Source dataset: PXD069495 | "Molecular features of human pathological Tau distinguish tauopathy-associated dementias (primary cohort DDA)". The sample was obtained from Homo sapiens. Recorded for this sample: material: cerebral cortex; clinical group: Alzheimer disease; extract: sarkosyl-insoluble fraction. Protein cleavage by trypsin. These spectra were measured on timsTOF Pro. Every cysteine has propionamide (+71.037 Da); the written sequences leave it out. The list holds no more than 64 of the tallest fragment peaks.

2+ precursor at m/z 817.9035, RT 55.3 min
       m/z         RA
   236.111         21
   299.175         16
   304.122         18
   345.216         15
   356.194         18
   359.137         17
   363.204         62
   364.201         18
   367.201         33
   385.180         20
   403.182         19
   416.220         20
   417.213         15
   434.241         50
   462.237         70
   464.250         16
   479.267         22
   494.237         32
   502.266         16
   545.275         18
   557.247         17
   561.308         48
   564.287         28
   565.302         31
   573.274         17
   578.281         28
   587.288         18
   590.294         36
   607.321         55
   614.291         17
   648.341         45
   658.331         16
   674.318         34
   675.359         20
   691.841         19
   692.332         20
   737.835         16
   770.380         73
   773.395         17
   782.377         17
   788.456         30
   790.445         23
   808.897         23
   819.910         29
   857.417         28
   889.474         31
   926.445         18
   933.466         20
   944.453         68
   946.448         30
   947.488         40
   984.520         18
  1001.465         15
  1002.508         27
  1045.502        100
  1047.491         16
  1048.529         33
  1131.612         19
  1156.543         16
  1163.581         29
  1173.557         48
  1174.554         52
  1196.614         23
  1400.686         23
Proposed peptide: AYGGLQTSSYLMSTR
Estimated probability: 99%
Chemical formula: C70H111N19O24S | Calculated mass: 1633.7770 Da | Share of listed intensity explained: 50% | Protein: Neurofilament light polypeptide (NEFL, P07196) | Location: 423-437 | Residues the ladder does not order: G3-L5, S13-R15
Annotated peaks: y3+ (363.204); y4+ (494.237); y5+ (607.321); y6+ (770.380); y7+ (857.417); y8+ (944.453); y9+ (1045.502); y10+ (1173.557); y10++ (587.288); y13+ (1400.686); y14++ (782.377); b5+ (462.237); b6+ (590.294); y8-H2O+ (926.445); y10-NH3+ (1156.543); y10-H2O++ (578.281); y13-H2O++ (691.841); y13-NH3++ (692.332); b6-NH3+ (573.274); b7-NH3+ (674.318); a5+ (434.241); precursor-H2O++ (808.897); GGLQ internal (356.194); y10+ isotope (1174.554)